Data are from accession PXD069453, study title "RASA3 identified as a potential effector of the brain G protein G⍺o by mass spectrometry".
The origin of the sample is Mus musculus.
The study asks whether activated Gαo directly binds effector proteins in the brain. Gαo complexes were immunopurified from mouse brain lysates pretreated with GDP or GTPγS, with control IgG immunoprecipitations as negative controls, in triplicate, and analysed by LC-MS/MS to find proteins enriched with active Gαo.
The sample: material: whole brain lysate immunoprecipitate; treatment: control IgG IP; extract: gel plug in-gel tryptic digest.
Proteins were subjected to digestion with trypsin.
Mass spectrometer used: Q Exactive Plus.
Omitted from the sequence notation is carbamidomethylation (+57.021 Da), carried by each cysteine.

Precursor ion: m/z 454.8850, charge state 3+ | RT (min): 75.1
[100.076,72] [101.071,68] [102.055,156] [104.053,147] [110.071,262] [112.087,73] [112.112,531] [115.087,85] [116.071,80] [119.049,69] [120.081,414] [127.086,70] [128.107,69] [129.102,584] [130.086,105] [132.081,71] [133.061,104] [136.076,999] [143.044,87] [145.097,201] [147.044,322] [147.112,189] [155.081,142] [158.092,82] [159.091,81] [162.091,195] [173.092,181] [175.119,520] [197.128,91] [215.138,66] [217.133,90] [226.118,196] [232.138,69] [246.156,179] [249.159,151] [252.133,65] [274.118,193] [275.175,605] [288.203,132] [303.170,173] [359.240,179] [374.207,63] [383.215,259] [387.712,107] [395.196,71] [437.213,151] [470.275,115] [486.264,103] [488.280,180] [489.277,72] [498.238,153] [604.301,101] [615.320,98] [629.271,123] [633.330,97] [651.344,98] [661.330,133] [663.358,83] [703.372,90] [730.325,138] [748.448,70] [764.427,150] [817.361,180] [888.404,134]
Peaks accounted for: 104.053 is imm M, 110.071 is imm H, 112.087 is imm R-NH3, 136.076 is imm Y, 145.097 is internal AT-CO, 155.081 is internal AT-H2O, 158.092 is y1-NH3, 162.091 is a1, 173.092 is internal AT, 175.119 is y1, 246.156 is y2, 275.175 is a2, 303.170 is b2, 374.207 is b3, 383.215 is y3, 498.238 is y4, 633.330 is b6, 730.325 is y6, 817.361 is y7, 888.404 is y8
Suggested sequence: [+26.0157]-YLATASTMDHAR, fairly confident, 85%
Explained intensity: 44% | Source protein: Myelin basic protein (Mbp, P04370) | Residues: 146-157 | Measured neutral mass: 1361.633 Da | Residues whose order the peaks leave open: Y1-L2, T7-M8